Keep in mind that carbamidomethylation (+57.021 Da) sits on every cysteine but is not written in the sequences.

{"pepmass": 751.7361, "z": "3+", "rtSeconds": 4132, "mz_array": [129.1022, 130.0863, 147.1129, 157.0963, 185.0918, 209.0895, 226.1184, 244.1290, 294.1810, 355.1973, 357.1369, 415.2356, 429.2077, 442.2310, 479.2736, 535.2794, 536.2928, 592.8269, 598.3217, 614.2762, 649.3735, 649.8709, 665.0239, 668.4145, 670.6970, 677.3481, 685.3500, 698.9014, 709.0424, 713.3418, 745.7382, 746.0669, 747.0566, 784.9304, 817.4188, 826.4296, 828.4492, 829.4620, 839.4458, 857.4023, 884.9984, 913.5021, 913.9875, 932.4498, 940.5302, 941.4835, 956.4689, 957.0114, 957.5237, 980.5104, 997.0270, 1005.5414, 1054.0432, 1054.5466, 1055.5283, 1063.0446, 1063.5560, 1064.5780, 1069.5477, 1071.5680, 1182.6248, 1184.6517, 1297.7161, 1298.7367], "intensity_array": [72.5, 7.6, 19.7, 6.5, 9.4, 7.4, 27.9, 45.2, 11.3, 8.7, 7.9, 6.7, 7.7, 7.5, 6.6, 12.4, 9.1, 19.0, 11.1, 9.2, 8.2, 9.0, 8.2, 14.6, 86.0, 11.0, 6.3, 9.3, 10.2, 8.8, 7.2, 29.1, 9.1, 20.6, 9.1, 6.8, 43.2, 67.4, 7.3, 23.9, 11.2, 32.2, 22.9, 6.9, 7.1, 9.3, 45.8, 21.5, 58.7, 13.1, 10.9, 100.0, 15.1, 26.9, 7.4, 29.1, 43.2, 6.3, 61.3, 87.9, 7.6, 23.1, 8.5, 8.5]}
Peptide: KDPSGLSGDVLINGAPRPANFK - very high, 99%
Molecular formula: C99H161N29O31
Calculated monoisotopic mass: 2252.1913 Da
Matched intensity: 87%
Backbone bonds with an ion: 17 of 21
Protein match: Broad substrate specificity ATP-binding cassette transporter ABCG2 (ABCG2, Q9UNQ0)
Location: 97-118
Neutral mass: 2252.186 Da
Annotation: {"129.1022": "y1-H2O", "130.0863": "y1-NH3", "147.1129": "y1", "157.0963": "PS-CO internal", "185.0918": "PS internal", "226.1184": "b2-H2O", "244.1290": "b2", "294.1810": "y2", "355.1973": "PSGL internal", "357.1369": "DPSG internal", "415.2356": "y7++", "429.2077": "b9++", "442.2310": "PSGLS internal", "479.2736": "y9++", "535.2794": "b11++", "536.2928": "y10++", "592.8269": "y11++", "598.3217": "b6", "649.3735": "y12++", "649.8709": "y12++ isotope", "670.6970": "y20+++", "677.3481": "b14++", "685.3500": "b7", "698.9014": "y13++", "709.0424": "y21+++", "745.7382": "precursor-H2O+++", "746.0669": "precursor-NH3+++", "784.9304": "y15++", "828.4492": "y16++", "829.4620": "y7", "839.4458": "b17++", "857.4023": "b9", "884.9984": "y17++", "913.5021": "y18++", "956.4689": "b10", "957.0114": "y19++", "957.5237": "y9", "980.5104": "b20++", "997.0270": "y20-NH3++", "1005.5414": "y20++", "1054.0432": "b21++", "1054.5466": "y10-NH3", "1063.0446": "y21++", "1069.5477": "b11", "1071.5680": "y10", "1182.6248": "b12", "1184.6517": "y11", "1297.7161": "y12"}

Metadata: Material from Homo sapiens was analysed. Enzymatic digestion was performed using trypsin. Fragmentation | HCD.